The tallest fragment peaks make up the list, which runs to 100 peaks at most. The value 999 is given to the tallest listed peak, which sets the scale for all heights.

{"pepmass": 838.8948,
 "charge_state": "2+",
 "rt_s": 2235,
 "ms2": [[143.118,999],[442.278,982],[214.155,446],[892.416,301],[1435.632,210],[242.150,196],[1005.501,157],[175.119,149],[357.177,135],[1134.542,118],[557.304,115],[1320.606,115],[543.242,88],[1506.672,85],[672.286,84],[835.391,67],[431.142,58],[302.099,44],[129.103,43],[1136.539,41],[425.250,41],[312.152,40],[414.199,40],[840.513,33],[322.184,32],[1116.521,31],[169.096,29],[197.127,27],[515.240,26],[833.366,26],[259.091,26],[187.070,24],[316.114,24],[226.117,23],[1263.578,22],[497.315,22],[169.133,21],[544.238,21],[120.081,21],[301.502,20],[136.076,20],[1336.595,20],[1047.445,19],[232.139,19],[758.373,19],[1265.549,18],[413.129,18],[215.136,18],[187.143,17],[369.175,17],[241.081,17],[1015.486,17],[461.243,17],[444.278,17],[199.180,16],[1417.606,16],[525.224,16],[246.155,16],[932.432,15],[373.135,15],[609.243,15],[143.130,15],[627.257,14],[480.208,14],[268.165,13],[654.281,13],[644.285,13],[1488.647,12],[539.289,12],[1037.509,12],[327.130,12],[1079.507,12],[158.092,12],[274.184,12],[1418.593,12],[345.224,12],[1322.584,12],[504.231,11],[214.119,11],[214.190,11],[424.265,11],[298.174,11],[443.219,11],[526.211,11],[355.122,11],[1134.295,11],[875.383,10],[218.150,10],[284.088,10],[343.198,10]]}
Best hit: (cam)-IADGEELGYDDPAVR
Match confidence: 80%
Other candidates: something unlisted, 20%
Ion assignments: a1 143.118, y4 442.278, a2 214.155, y8 892.416, y13 1435.632, b2 242.150, y9 1005.501, y1 175.119, b3 357.177, y10 1134.542, y5 557.304, y12 1320.606, b5 543.242, y14 1506.672, b6 672.286, y7 835.391, internal DGEE 431.142, internal DGE 302.099, y4-NH3 425.250, b4 414.199, internal PA 169.096, internal EE 259.091, internal AD 187.070, internal GEE 316.114, y11 1263.578, immonium Y 136.076, internal EE-H2O 241.081, internal ADGE 373.135, internal PAV 268.165, a6 644.285, y14-H2O 1488.647, y5-H2O 539.289, y1-NH3 158.092, y2 274.184, y3 345.224, y4-H2O 424.265, y8-NH3 875.383, internal DGE-H2O 284.088

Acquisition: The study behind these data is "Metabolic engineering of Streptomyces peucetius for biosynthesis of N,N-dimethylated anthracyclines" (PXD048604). Origin (species): Streptomyces peucetius subsp. caesius. Protease: trypsin. MS/MS on Q Exactive HF, fragmentation by HCD.